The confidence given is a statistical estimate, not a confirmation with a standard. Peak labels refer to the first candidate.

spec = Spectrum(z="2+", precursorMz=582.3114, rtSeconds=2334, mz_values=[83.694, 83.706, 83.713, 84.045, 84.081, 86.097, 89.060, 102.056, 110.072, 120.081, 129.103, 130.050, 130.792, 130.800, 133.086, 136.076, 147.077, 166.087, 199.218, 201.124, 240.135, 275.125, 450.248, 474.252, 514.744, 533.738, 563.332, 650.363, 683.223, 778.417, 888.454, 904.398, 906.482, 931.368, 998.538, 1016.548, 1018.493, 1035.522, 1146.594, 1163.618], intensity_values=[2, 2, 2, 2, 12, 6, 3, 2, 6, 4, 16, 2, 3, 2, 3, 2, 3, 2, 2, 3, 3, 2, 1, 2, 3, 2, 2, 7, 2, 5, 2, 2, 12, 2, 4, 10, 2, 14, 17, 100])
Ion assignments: y1 (166.087) | y3 (450.248) | y4 (563.332) | y5 (650.363) | y6 (778.417) | y7 (906.482) | y8 (1035.522) | b8 (998.538) | y8-NH3 (1018.493) | b2-H2O (240.135) | prec (1163.618) | Imm-E-H2O (84.045) | Imm-K-NH3 (84.081) | Imm-L/I (86.097) | Imm-E (102.056) | Imm-F (120.081)
Suggested sequence: KEQQSLQRF (0.99)
Mods: none | Chemical formula: C50H82N16O16 | Mass error: -1.1 ppm | Matched intensity: 66% | Bond coverage: 7 of 8

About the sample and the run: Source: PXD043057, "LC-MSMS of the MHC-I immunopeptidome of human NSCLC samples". Organism(s): Homo sapiens. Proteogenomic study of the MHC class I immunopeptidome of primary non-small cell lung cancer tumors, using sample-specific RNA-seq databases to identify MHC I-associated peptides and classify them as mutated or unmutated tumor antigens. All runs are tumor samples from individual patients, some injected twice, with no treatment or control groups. The peptides were analyzed without enzymatic digestion. Measured on orbitrap.